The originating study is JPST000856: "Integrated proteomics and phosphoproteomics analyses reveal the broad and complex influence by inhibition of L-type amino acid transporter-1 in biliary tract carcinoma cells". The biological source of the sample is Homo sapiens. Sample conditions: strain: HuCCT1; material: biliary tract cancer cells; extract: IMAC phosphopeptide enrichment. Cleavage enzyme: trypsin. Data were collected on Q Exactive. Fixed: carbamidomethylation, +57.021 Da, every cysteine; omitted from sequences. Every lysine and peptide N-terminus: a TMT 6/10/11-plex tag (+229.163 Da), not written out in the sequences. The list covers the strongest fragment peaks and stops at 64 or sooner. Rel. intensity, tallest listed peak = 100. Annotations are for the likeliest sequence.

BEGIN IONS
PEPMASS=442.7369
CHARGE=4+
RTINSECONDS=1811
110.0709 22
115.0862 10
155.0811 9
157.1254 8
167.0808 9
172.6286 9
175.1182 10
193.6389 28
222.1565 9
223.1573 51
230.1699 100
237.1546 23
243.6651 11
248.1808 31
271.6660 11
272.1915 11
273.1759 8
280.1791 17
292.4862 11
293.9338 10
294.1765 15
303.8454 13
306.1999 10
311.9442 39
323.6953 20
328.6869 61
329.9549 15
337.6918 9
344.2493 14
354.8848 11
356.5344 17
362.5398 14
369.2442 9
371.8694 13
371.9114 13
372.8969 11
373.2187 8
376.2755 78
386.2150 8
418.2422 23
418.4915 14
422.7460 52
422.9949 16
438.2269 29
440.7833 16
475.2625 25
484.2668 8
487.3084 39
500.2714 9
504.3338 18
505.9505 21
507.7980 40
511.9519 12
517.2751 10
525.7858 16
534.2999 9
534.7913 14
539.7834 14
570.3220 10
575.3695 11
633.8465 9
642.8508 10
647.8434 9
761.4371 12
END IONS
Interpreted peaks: y1 +K (376.2755) | y2 +Q (504.3338) | y3 +A (575.3695) | y5 +GE (761.4371) | y7(2+) +PR (507.7980) | b1(2+) +R (193.6389) | b2(2+) +S (237.1546) | b3(2+) +N (294.1765) | y2-NH3 (487.3084) | y10-H3PO4(2+) (642.8508) | b3-NH3 (570.3220) | b4-H3PO4(2+) (328.6869) | b10-H3PO4(2+) (647.8434) | parent-H3PO4(4+) (418.2422) | tag ion (230.1699) | parent-H3PO4(4+) isotope (418.4915)
Peptide call: RSNS(ph)PRGEAQK (0.99)
Modifications: phosphorylation on S4; Elemental formula: C64[13C]8H125N22[15N]2O25P; Mass error: -0.5 ppm; Matched intensity: 40%; Bonds covered: 8 of 10; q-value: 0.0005; Source protein: Msx2-interacting protein (SPEN, Q96T58); Protein's organism: Homo sapiens; Observed mass: 1766.918 Da; Stretches of unproven order: P5-R6, G7-E8